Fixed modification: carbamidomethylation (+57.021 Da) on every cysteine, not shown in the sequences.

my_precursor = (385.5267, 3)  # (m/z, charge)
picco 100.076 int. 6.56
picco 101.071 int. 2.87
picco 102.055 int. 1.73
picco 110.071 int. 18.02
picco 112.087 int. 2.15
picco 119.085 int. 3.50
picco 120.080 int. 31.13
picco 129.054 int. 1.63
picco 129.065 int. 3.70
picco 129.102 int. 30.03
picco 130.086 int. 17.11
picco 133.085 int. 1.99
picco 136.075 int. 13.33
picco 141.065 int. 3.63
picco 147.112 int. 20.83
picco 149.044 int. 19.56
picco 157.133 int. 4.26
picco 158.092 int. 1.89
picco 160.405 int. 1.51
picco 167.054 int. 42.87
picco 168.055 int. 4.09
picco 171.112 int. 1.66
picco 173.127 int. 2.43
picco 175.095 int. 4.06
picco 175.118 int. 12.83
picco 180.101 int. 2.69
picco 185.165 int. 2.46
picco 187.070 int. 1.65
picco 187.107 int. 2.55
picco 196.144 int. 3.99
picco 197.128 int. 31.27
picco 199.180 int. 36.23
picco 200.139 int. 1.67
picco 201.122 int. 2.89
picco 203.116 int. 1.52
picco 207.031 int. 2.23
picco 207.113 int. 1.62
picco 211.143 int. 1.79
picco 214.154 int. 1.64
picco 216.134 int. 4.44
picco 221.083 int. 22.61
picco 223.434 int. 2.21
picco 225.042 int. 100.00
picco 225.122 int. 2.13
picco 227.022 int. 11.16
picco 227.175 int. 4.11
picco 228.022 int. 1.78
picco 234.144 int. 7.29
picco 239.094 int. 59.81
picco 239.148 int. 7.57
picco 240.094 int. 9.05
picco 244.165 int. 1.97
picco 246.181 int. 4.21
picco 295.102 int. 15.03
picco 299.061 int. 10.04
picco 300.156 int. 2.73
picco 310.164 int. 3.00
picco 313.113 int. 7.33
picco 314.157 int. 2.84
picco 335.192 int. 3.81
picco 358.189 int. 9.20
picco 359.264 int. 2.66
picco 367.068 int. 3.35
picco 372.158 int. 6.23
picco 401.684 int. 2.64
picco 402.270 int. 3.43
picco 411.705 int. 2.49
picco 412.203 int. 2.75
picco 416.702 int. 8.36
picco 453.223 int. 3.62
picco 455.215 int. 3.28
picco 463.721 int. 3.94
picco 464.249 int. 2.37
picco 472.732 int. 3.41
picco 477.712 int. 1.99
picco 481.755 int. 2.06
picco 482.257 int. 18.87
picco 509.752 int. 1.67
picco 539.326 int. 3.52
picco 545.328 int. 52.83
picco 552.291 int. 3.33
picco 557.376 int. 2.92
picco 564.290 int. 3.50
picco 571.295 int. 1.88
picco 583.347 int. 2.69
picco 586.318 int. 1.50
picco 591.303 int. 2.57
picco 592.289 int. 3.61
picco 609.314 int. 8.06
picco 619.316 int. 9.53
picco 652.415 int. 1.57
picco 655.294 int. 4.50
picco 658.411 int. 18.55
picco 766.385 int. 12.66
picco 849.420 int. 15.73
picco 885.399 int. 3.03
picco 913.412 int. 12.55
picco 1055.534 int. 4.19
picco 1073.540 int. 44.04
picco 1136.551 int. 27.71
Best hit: QLM[Oxidation]FHFTSK
Confidence: confident
Lower-ranked matches: none
Mods: oxidation on M3 | Calculated mass: 1153.5590 Da | Explained intensity: 25% | Cleavages seen: 7 of 8 | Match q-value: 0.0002 | Organism: Homo sapiens | Precursor neutral mass: 1153.558 Da | Order not shown by the fragments: Q1-L2
Peaks accounted for: 147.112 y1; 234.144 y2; 335.192 y3; 482.257 y4; 619.316 y5; 310.164 y5++; 766.385 y6; 913.412 y7; 129.102 y1-H2O; 130.086 y1-NH3; 216.134 y2-H2O; 464.249 y4-H2O; 849.420 y7-CH4SO; 225.122 b2-NH3; 372.158 b3-NH3; 609.314 b5-CH4SO; 655.294 b5-H2O; 401.684 b6-H2O++; 101.071 a1; 214.154 a2; 110.071 imm H; 120.080 imm F

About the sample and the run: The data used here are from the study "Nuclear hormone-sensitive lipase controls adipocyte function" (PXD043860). Taxon: Homo sapiens. Digested with trypsin. Note that the instrument was Q Exactive. Fragment m/z values are singly charged equivalents where a charge could be assigned, and as recorded otherwise.